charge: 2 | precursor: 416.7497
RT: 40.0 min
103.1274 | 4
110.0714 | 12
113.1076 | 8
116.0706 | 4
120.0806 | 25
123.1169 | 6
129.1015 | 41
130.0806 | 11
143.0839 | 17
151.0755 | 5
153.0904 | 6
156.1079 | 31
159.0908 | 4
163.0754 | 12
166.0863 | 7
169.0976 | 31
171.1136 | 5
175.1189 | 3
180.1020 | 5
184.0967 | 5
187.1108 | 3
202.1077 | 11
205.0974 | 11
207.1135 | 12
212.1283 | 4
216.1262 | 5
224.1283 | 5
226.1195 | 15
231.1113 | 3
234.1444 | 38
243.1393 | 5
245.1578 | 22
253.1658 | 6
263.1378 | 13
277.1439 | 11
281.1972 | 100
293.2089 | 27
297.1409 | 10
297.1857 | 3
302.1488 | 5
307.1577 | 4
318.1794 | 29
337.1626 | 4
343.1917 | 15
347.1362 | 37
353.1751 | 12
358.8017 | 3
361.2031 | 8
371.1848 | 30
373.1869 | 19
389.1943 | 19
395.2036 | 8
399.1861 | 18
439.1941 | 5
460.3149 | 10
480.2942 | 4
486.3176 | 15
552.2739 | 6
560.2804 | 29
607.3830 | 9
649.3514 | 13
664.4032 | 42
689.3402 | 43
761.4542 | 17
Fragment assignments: imm. F = 120.0806 | y1-H2O = 129.1015 | b2 = 169.0976 | b3 = 226.1195 | y2 = 234.1444 | b4 = 373.1869 | y4 = 460.3149 | y5 = 607.3830 | y6 = 664.4032
Ranking:
* (+26.02)-AAGFLLSK	likely
Precursor neutral mass: 831.485 Da

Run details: The sample was digested using trypsin.